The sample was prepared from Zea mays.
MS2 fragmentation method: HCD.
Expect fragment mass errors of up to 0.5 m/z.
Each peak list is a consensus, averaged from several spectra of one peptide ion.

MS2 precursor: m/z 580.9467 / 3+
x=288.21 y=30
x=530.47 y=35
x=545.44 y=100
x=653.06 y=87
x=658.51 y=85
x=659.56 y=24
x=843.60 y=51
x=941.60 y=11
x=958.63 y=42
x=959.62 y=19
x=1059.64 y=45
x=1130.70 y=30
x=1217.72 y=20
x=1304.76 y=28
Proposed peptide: M(ox)SAMSSATDNAIELRK
ID confidence: favoured, 80%
Competing matches: MSAM(ox)SSATDNAIELRK - outside chance, 20%
The doubt is over which residue is modified.
Taxon: Zea mays
Peak annotations, taking the likeliest candidate:
y4 545.44
y5 658.51
y7 843.60
y8 958.63
y9 1059.64
y9(2+) 530.47
y10 1130.70
y11 1217.72
y12 1304.76
y12(2+) 653.06
y8-NH3 941.60
b3-H2O 288.21
y5 iso1 659.56
y8 iso1 959.62